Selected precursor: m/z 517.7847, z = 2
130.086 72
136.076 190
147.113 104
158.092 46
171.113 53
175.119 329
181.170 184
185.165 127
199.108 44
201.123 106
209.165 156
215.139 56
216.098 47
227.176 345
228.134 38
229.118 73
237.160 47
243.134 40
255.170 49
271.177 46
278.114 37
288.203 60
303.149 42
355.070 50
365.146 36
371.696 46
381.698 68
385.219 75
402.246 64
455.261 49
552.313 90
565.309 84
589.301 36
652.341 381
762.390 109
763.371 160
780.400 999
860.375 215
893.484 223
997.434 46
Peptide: [Acetyl]-VIQSYNIR, probability 0.99
Chemical formula: C46H75N13O14 | Calculated mass: 1033.5556 Da | Precursor mass error: -0.8 ppm | Bond coverage: 7 of 7 | Protein: Alpha-actinin-2 (ACTN2, P35609) | Location: 585-592 | Organism: Homo sapiens | Neutral mass: 1033.555 Da | Stretches of unproven order: none
Annotated peaks: y1 (175.119), y2 (288.203), y3 (402.246), y4 (565.309), y5 (652.341), y6 (780.400), y7 (893.484), b2 (255.170), y1-17 (158.092), y2-17 (271.177), y3-17 (385.219), y6-18 (762.390), y6-17 (763.371), y6-18^2 (381.698), b2-18 (237.160), a2 (227.176), int(QS) (216.098), int(NI) (228.134), int(YN) (278.114), int(SYN) (365.146), Imm-Y (136.076)

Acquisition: The sample is from Homo sapiens. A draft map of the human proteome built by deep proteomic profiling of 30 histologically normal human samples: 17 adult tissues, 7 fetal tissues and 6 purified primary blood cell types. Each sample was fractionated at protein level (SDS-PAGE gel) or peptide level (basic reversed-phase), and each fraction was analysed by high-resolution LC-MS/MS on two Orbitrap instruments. The proteins underwent trypsin digestion. The method of fragmentation was HCD.